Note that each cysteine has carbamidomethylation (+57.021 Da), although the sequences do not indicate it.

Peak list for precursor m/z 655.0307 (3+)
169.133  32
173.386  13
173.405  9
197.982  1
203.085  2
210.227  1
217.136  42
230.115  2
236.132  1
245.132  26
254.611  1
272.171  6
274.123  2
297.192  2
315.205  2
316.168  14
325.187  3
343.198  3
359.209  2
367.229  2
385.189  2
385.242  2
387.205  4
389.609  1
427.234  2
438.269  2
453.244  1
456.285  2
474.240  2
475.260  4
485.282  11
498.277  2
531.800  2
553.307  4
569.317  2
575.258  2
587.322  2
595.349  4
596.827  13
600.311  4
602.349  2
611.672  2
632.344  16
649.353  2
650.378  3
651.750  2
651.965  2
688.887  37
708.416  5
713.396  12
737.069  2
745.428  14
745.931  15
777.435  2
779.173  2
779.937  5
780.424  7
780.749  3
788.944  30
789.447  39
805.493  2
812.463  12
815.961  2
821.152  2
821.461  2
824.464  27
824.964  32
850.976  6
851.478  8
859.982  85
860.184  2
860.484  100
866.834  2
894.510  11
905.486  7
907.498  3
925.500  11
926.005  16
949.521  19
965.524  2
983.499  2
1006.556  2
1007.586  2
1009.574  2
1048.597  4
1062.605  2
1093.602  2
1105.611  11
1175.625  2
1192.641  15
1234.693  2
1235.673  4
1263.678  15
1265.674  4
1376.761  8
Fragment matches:
m/z 272.171: y2 +PR
m/z 485.282: y4 +NV
m/z 600.311: y5 +D
m/z 713.396: y6 +L
m/z 812.463: y7 +V
m/z 949.521: y8 +H
m/z 475.260: y8 2+
m/z 1048.597: y9 +V
m/z 1105.611: y10 +G
m/z 553.307: y10 2+
m/z 1192.641: y11 +S
m/z 596.827: y11 2+
m/z 1263.678: y12 +A
m/z 632.344: y12 2+
m/z 1376.761: y13 +L
m/z 688.887: y13 2+
m/z 745.428: y14 2+ +I
m/z 788.944: y15 2+ +S
m/z 824.464: y16 2+ +A
m/z 859.982: y17 2+ +A
m/z 925.500: y18 2+ +M
m/z 245.132: b2 +LM
m/z 316.168: b3 +A
m/z 387.205: b4 +A
m/z 474.240: b5 +S
m/z 587.322: b6 +I
m/z 1175.625: y11-NH3
m/z 779.937: y15-H2O 2+
m/z 780.424: y15-NH3 2+
m/z 850.976: y17-H2O 2+
m/z 569.317: b6-H2O
m/z 217.136: a2
m/z 359.209: a4
m/z 649.353: parent-NH3 3+
m/z 203.085: internal MA
m/z 230.115: internal AAS
m/z 274.123: internal MAA
m/z 343.198: internal AASI
m/z 385.242: internal ASIL
m/z 745.931: y14 2+ M+1
m/z 789.447: y15 2+ M+1
m/z 824.964: y16 2+ M+1
m/z 851.478: y17-H2O 2+ M+1
m/z 860.484: y17 2+ M+1
m/z 926.005: y18 2+ M+1
Proposed peptide: LMAASILASGVHVLDNVPR, near certain, 99%
Modified residues: none; Theoretical neutral mass: 1962.0721 Da; Mass error: -0.9 ppm; Organism: Ferrimicrobium acidiphilum; Order not shown by the fragments: N16-V17, P18-R19

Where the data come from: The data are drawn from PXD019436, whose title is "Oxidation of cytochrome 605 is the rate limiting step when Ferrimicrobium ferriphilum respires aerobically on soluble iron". The sample was prepared from Ferrimicrobium acidiphilum DSM 19497. Sample details: run type: fraction series; strain: DSM 19497; material: cells; fraction: basic reverse phase fraction 06. Proteins were subjected to digestion with trypsin. For these measurements the instrument was Orbitrap Fusion and fragmentation was done by HCD.